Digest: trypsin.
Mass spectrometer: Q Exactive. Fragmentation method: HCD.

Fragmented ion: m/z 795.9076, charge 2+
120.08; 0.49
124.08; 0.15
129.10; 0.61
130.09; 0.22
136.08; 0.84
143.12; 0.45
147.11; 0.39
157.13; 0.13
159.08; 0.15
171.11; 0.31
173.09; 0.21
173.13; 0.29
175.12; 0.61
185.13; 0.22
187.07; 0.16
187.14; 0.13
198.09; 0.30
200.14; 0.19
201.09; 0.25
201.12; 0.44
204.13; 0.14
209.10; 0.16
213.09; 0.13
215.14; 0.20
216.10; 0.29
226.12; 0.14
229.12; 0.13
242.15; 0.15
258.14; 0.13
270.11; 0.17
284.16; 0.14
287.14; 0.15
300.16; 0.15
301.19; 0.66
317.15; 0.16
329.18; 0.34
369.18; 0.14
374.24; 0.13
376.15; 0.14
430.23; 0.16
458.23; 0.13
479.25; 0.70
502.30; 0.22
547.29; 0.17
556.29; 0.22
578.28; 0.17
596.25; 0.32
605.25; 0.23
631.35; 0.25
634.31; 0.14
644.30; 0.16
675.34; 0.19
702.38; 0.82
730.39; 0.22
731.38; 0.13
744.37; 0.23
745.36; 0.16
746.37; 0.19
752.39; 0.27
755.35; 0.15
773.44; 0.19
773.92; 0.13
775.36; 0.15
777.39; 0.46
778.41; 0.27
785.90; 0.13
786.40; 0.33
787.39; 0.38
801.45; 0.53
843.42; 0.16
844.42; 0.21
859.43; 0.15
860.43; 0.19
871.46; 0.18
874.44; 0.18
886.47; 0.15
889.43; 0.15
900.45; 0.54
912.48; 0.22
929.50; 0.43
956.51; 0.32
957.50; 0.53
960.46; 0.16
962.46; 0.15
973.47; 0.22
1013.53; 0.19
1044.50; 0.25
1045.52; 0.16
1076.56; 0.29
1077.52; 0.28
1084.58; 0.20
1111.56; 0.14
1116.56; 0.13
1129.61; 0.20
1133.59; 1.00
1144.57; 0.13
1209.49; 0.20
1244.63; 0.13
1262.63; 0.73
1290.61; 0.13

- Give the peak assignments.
  y1+ +K	147.11
y3+ +QV	374.24
y4+ +Q	502.30
y5+ +E	631.35
y6+ +A	702.38
y7+ +V	801.45
y8+ +Q	929.50
y9+ +F	1076.56
y10+ +G	1133.59
y11+ +E	1262.63
b2+ +AS	159.08
b3+ +G	216.10
b4+ +I	329.18
b5+ +E	458.23
b9+	889.43
b10+ +A	960.46
y1-H2O+	129.10
y1-NH3+	130.09
y8-NH3+	912.48
y10-NH3+	1116.56
y11-H2O+	1244.63
b3-H2O+	198.09
b7-H2O+	644.30
a4+	301.19
a5+	430.23
prec-NH3++	787.39
internal-SGI	258.14
internal-GIE	300.16
F immonium	120.08

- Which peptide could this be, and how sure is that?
  ASGIEGFQVAEQQVK (0.99)

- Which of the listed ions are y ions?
  y1, y3, y4, y5, y6, y7, y8, y9, y10 and y11.